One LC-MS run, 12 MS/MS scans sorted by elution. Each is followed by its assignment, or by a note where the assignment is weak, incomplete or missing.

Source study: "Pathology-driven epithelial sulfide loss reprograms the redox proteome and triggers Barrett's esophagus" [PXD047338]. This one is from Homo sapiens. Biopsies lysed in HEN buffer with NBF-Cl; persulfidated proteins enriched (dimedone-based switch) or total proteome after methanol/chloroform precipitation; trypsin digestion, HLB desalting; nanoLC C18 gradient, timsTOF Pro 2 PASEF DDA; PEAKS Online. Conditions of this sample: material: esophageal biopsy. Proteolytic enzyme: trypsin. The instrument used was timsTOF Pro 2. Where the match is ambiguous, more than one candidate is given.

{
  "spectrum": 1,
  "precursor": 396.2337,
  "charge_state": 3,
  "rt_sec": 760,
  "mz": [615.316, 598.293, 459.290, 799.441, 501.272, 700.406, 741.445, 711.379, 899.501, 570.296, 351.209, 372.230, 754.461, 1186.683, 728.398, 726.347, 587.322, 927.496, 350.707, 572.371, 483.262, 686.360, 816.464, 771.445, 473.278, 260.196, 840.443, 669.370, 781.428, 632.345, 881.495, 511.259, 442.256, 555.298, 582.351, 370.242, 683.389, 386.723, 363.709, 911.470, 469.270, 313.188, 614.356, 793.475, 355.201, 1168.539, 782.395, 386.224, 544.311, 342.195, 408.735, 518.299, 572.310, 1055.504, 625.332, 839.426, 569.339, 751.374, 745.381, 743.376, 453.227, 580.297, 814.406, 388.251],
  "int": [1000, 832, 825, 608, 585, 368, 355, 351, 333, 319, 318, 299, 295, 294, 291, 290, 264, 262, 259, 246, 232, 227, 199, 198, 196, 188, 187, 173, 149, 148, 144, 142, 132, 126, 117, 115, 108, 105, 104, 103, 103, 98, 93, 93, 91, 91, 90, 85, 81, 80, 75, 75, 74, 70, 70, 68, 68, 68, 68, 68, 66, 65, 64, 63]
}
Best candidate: SRKENIAQLK
Estimated probability: 0.99
Ions assigned: 260.196 = y2, 355.201 = b3-NH3, 370.242 = y3-H2O, 372.230 = b3, 388.251 = y3, 442.256 = y4-NH3, 459.290 = y4, 473.278 = a4, 483.262 = b4-H2O, 501.272 = b4, 572.371 = y5, 587.322 = a5, 598.293 = b5-NH3, 615.316 = b5, 700.406 = a6, 711.379 = b6-NH3, 728.398 = b6, 771.445 = a7, 781.428 = b7-H2O, 782.395 = b7-NH3, 799.441 = b7, 899.501 = a8, 927.496 = b8, 1186.683 = precursor

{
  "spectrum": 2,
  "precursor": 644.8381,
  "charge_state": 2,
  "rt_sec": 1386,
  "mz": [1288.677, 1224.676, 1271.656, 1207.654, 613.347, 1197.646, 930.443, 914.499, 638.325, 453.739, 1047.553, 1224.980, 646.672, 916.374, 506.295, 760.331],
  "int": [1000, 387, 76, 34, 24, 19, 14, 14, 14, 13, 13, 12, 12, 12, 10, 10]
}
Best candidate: RAM[Oxidation]GEQAVALAR
Estimated probability: 0.90
Ions assigned: 760.331 = b7, 914.499 = y9, 930.443 = b9, 1288.677 = precursor

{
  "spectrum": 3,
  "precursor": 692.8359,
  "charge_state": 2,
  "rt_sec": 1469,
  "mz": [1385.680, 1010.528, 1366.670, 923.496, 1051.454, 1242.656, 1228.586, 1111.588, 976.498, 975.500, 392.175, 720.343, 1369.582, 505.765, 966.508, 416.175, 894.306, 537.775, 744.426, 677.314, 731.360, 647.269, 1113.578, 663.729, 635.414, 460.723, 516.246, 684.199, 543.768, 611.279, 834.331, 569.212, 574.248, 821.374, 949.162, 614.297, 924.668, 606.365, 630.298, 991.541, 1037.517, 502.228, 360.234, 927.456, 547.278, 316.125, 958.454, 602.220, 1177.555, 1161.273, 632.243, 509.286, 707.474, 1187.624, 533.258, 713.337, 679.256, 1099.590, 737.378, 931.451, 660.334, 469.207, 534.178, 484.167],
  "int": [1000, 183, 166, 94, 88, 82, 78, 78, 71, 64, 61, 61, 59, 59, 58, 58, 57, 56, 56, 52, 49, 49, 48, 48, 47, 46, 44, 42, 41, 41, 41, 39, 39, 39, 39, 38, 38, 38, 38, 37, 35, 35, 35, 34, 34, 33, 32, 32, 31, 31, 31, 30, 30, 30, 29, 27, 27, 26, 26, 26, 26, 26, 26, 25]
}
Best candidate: ASDTSSETVFGKR
Estimated probability: 0.90
Ions assigned: 360.234 = y3, 505.765 = y9^2+, 547.278 = y10-H2O^2+, 606.365 = y5, 923.496 = y8, 1010.528 = y9, 1111.588 = y10

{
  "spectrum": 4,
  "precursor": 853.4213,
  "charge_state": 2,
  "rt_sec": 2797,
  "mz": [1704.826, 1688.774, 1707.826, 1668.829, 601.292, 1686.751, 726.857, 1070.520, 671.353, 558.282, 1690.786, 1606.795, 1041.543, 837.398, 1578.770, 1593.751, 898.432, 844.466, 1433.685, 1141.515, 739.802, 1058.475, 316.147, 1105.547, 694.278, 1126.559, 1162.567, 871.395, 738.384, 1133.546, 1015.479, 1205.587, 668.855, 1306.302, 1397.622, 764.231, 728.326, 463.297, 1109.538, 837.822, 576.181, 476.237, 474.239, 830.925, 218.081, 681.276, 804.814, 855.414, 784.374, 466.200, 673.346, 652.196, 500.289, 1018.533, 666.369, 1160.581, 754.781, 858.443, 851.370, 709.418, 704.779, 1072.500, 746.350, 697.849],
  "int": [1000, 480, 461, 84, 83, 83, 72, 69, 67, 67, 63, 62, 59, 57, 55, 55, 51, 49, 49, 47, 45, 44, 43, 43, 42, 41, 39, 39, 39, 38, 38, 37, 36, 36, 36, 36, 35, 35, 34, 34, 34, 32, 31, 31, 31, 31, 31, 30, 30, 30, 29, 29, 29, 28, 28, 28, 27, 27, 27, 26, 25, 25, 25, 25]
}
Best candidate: NSATQVSTM[Oxidation]VLGPEQK
Estimated probability: 0.90
Ions assigned: 558.282 = y5, 601.292 = b6, 1018.533 = y9, 1105.547 = y10, 1205.587 = b12

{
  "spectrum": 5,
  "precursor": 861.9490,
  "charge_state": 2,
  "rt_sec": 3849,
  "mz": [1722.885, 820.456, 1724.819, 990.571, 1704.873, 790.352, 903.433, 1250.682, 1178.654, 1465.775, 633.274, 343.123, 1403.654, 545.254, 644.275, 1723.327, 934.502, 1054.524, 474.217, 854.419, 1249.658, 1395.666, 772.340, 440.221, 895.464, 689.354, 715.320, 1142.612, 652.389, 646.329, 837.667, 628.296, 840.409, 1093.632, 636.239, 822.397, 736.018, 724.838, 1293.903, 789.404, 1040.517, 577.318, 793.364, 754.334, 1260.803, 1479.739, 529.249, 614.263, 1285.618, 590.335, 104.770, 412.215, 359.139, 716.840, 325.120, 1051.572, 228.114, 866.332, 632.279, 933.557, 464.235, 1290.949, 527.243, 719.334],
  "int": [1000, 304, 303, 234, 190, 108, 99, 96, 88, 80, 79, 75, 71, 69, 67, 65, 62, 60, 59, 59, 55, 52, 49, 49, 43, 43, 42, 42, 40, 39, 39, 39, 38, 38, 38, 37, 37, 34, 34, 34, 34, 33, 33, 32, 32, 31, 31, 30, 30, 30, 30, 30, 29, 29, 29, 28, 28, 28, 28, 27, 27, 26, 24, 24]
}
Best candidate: DSSALASTGIPASAHLPK
Estimated probability: 0.90
Ions assigned: 343.123 = b4-H2O, 474.217 = b5, 527.243 = b6-H2O, 545.254 = b6, 632.279 = b7, 652.389 = y6, 715.320 = b8-H2O, 772.340 = b9-H2O, 790.352 = b9, 820.456 = y8, 903.433 = b10, 933.557 = y9, 990.571 = y10, 1178.654 = y12, 1479.739 = b16, 1722.885 = precursor

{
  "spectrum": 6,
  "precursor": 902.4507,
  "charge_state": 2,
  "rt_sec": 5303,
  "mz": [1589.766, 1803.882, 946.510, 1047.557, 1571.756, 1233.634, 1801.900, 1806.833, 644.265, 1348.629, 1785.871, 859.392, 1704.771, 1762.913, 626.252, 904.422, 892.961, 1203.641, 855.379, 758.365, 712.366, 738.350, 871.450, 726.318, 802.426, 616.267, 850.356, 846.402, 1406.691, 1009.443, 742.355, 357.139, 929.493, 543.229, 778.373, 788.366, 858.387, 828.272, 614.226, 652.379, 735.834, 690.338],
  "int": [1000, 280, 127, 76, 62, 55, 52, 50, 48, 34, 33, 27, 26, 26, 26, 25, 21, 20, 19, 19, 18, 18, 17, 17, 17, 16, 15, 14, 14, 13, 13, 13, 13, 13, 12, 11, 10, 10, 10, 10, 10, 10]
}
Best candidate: TLPGSDWTPNAQFITR
Estimated probability: 0.90
Ions assigned: 357.139 = int PGSD, 644.265 = int PGSDWT, 738.350 = y13-NH3^2+, 858.387 = b8, 946.510 = y8, 1047.557 = y9, 1233.634 = y10, 1571.756 = y14-H2O, 1589.766 = y14

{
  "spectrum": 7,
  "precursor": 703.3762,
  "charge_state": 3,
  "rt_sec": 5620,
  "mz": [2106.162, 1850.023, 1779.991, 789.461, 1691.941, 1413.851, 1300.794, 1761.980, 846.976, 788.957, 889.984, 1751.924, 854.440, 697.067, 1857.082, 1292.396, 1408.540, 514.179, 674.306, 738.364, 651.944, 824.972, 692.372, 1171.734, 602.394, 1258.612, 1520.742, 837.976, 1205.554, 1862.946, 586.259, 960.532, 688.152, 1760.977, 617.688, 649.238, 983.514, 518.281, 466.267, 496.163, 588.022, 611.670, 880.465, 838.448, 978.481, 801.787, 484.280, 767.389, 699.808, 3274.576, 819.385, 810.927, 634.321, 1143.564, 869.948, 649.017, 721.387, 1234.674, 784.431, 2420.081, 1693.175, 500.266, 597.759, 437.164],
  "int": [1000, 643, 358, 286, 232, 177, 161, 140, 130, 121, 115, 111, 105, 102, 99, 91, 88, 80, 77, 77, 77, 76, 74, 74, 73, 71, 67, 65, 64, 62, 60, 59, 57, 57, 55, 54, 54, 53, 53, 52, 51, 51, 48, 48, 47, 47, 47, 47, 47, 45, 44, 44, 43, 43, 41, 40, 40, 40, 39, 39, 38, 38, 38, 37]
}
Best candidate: EEASDYLELDTIKNLVKK
Estimated probability: 0.90
Ions assigned: 437.164 = int ASDY, 514.179 = b5-H2O, 788.957 = y13^2+, 837.976 = y14-NH3^2+, 889.984 = y15^2+, 1171.734 = y10, 1300.794 = y11, 1413.851 = y12, 1691.941 = y14, 1760.977 = y15-H2O, 1761.980 = y15-NH3, 1850.023 = y16

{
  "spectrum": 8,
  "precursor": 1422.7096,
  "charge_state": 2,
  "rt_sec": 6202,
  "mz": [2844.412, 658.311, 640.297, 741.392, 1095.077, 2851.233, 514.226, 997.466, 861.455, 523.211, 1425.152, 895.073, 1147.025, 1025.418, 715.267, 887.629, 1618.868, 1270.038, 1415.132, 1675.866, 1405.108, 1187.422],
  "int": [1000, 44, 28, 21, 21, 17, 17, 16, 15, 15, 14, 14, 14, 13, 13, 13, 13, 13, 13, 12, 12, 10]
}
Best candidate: EVGGSEVPEIATGTAETEILGTQEIASR
Estimated probability: 0.60
Ions assigned: 640.297 = b7-H2O, 658.311 = b7, 861.455 = y8, 997.466 = b10, 1675.866 = y16, 2844.412 = precursor

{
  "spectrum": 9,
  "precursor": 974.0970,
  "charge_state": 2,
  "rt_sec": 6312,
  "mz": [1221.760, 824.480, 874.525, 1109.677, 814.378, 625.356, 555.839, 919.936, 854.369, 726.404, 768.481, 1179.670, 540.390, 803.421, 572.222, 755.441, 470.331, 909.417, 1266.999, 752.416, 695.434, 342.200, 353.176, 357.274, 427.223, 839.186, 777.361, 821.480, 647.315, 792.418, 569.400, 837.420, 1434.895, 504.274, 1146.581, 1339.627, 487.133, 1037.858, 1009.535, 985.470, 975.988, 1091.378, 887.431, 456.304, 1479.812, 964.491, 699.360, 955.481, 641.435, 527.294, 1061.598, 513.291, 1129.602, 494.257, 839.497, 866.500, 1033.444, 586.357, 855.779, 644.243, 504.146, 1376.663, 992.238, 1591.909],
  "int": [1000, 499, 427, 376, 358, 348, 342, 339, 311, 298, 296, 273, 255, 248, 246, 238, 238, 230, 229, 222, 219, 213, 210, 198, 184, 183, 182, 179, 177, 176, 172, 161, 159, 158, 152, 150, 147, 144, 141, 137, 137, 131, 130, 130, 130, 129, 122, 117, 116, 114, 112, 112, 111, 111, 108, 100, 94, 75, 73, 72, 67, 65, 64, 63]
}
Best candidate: [Acetyl]-SGLITIVVLLGIAFVVYK
Estimated probability: 0.60
Ions assigned: 726.404 = y6, 839.497 = y7, 1221.760 = b12

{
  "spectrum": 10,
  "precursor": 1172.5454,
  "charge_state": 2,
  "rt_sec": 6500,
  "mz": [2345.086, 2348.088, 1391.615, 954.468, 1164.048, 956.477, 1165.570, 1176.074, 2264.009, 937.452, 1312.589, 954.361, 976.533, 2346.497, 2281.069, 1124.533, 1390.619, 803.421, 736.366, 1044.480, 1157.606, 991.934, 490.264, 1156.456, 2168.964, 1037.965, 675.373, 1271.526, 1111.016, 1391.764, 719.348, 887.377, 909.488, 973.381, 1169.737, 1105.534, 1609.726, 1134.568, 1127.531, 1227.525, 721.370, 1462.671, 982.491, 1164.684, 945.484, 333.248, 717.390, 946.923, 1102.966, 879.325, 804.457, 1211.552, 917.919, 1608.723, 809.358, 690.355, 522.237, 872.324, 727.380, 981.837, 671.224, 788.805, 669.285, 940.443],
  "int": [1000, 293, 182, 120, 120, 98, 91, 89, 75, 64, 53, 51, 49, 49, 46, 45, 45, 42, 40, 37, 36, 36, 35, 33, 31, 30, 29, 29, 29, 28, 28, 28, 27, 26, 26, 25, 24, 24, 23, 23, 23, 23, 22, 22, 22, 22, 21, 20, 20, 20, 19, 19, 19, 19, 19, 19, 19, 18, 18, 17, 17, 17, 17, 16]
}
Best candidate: FM[Oxidation]VQTIFAPPNTSDM[Oxidation]EAVWK
Estimated probability: 0.60
Ions assigned: 522.237 = b4, 736.366 = b6, 954.468 = b8, 1390.619 = y12, 1608.723 = y14, 1609.726 = y14 M+1

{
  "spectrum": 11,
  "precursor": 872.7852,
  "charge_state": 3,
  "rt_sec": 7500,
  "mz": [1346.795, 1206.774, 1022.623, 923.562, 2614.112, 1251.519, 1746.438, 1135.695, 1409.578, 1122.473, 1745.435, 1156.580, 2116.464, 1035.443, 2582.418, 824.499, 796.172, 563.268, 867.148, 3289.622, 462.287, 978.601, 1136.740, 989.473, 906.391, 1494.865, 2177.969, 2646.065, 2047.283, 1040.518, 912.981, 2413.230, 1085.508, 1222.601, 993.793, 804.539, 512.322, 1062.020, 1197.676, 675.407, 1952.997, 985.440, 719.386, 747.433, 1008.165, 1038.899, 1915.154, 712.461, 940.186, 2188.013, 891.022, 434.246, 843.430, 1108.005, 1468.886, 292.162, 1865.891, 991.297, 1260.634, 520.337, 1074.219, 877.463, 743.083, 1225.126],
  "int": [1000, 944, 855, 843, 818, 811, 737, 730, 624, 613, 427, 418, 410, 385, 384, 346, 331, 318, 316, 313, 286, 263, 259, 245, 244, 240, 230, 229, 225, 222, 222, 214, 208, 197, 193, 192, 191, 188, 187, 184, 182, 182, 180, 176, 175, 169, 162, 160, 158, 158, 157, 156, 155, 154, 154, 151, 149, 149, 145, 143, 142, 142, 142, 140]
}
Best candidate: KQFPPILVVLASAESEDEVEEASK as its M+1 isotope
Estimated probability: 0.90
Ions assigned: 462.287 = b8^2+, 563.268 = y5, 747.433 = b14^2+, 824.499 = b7, 906.391 = y8, 912.981 = b17^2+, 923.562 = b8, 1022.623 = b9, 1035.443 = y9, 1122.473 = y10, 1135.695 = b10, 1206.774 = b11, 1251.519 = y11, 1346.795 = b13-H2O, 1409.578 = y13

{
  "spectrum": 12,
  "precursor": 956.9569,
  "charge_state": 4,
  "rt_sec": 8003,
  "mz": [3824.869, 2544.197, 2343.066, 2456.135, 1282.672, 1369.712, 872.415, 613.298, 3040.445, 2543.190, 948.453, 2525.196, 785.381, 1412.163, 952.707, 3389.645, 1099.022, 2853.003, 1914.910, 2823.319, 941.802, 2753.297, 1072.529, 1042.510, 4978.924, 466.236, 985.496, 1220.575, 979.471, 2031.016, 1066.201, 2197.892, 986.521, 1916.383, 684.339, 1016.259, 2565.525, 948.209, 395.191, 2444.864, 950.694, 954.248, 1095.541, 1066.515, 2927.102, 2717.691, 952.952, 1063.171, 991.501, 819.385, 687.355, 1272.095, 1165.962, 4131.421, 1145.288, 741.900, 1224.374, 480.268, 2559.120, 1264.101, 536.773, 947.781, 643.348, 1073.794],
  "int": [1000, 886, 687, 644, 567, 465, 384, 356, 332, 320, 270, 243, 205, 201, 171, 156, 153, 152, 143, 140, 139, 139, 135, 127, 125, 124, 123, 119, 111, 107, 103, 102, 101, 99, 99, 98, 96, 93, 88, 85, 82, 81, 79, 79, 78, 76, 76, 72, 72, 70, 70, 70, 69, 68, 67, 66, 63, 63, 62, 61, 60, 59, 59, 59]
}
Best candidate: FATTFYQHLADSKNDNDNIFLSPLSISTAFAM[Oxidation]TK
Estimated probability: 0.90
Ions assigned: 395.191 = y3, 466.236 = y4, 536.773 = y10^2+, 613.298 = y5, 684.339 = y6, 741.900 = y14^2+, 785.381 = y7, 819.385 = b21^3+, 872.415 = y8, 952.707 = precursor-NH3^4+, 952.952 = precursor-NH3^4+ M+1, 985.496 = y9, 986.521 = y18^2+, 1072.529 = y10, 1272.095 = b22^2+, 1282.672 = y12, 1369.712 = y13, 1412.163 = b25-NH3^2+, 2343.066 = b20, 2456.135 = b21, 2525.196 = b22-H2O, 2543.190 = b22, 2544.197 = b22 M+1, 2753.297 = b24, 2823.319 = b25-NH3, 3040.445 = b27